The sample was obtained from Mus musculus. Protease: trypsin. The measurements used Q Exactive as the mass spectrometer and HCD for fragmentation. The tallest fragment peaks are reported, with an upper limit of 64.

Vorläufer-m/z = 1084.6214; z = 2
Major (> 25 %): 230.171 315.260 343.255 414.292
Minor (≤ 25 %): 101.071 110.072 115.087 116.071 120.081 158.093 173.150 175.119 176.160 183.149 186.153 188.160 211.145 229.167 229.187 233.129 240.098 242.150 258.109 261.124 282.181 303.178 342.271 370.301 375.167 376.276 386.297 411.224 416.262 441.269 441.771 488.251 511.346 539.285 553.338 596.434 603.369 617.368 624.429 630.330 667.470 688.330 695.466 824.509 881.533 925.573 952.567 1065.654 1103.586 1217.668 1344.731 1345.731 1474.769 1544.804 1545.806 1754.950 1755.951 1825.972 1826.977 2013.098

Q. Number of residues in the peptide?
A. 18 amino acid residues.

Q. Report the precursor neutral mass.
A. By the relation M = (m/z − 1.00728) × 2, M is 2167.228 Da.

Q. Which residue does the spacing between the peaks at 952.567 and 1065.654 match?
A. They sit 113.087 apart, and that matches leucine or isoleucine (L/I) (residue mass 113.084).

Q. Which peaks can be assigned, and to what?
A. 230.171 -> cleaved tag; 343.255 -> b1; 414.292 -> b2; 315.260 -> a1; 175.119 -> y1; 386.297 -> a2; 1103.586 -> y9; 624.429 -> b4; 952.567 -> b8; 1345.731 -> y12 iso1; 1344.731 -> y12; 596.434 -> a4; 416.262 -> y3; 1065.654 -> b9; 375.167 -> PYN internal; 183.149 -> PL-CO internal; 695.466 -> b5; 282.181 -> APL internal; 211.145 -> PL internal; 824.509 -> b6; 881.533 -> b7; 240.098 -> AEG-H2O internal; 233.129 -> PY-CO internal; 511.346 -> b3; 1754.950 -> y16; 1826.977 -> y17 iso1; 667.470 -> a5; 488.251 -> LPYN internal; 1545.806 -> y14 iso1; 258.109 -> AEG internal; 261.124 -> PY internal; 101.071 -> Imm-Q; 688.330 -> PYNLAE internal; 411.224 -> PLAE internal; 539.285 -> PLAEGA internal; 1544.804 -> y14; 158.093 -> y1-NH3; 242.150 -> LQ internal; 1825.972 -> y17; 303.178 -> y2

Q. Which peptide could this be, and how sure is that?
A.
1) [TMT6plex]-IAPLAEGALPYNLAELQR | near certain, 99%

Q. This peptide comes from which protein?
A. Electrogenic aspartate/glutamate antiporter SLC25A12, mitochondrial (Slc25a12, Q8BH59), residues 292 to 309.

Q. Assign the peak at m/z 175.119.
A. m/z 175.119 is due to y1, that is, the last residue (R), charge 1+.

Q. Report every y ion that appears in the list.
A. y1, y2, y3, y9, y12, y14, y16 and y17.